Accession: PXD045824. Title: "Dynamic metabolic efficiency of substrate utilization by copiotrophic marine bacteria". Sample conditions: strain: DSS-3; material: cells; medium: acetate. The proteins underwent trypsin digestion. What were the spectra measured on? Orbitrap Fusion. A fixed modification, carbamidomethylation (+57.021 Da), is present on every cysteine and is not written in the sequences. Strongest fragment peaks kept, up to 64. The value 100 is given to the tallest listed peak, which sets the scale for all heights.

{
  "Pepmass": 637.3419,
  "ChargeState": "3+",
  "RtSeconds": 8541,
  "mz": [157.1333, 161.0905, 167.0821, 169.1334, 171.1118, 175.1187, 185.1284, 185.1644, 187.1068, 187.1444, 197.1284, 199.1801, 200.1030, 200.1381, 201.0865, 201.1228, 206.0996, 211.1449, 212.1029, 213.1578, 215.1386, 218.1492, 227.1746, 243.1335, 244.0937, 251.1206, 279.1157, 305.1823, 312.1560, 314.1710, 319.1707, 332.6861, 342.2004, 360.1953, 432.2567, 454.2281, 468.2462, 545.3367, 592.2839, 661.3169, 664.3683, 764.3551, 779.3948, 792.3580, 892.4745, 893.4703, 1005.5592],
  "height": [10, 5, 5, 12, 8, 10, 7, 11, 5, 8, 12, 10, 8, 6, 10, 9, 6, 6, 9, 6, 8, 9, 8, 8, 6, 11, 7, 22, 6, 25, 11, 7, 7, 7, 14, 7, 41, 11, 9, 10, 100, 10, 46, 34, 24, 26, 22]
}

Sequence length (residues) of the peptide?
Residues: 17.

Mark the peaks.
218.1492  y2 +AK
305.1823  y3 +S
468.2462  y4 +Y
664.3683  y6 +PV
332.6861  y6^2
779.3948  y7 +D
892.4745  y8 +L
1005.5592  y9 +L
279.1157  b2 +MF
592.2839  b5 +AEL
792.3580  b7 +EA
200.1381  y2-H2O
201.1228  y2-NH3
251.1206  a2
157.1333  int(AI-CO)
169.1334  int(PV-CO)
185.1284  int(AI)
197.1284  int(PV)
199.1801  int(IL-CO)
201.0865  int(AE)
215.1386  int(EL-CO)
227.1746  int(IL)
243.1335  int(EL)
312.1560  int(DPV)
314.1710  int(AEL)
342.2004  int(LLD)
893.4703  y8 13C

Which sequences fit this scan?
- MFAELEAILLDPVYSAK 90%

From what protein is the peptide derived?
L-cysteate sulfo-lyase (cuyA, Q5LL69, Ruegeria pomeroyi), residues 277 to 293.